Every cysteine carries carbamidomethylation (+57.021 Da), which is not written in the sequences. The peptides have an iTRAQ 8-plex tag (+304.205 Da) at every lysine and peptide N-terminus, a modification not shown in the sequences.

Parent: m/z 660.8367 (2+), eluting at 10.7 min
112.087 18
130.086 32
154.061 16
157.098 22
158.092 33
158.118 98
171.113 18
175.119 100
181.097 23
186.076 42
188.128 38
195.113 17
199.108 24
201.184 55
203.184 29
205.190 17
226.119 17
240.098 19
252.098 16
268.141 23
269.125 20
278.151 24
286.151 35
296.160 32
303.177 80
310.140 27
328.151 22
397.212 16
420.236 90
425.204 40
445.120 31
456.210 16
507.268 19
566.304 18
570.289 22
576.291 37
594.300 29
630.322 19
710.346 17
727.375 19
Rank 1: DSSPPTEQR
Confidence: confident
Elemental formula: C47[13C]7H89N16[15N]O21
Theoretical neutral mass: 1319.6624 Da
Share of listed intensity explained: 53%
Order not shown by the fragments: P5-E7
Explained peaks:
y(1)	175.119
b(1)	420.236
y(2)	303.177
int PPTE	425.204
b(3)-H2O	576.291
y(2)-NH3	286.151
y(1)-NH3	158.092
int PPT	296.160
b(3)	594.300
int PTE-H2O	310.140
int PPT-H2O	278.151
int PTE	328.151
y(6)	727.375
b(2)	507.268
y(5)	630.322
immonium R-NH3	112.087
a(3)	566.304
y(6)-NH3	710.346
int PTEQ	456.210

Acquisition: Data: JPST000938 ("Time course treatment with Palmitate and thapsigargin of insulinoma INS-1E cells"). Sample source (organism): Rattus rattus. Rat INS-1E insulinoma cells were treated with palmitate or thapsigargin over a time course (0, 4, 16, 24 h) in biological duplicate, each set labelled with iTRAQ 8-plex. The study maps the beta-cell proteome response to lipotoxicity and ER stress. Sample details: material: INS-1E insulinoma cells; strain: INS-1E. Protease used: trypsin. Acquisition: HCD on LTQ Orbitrap Velos.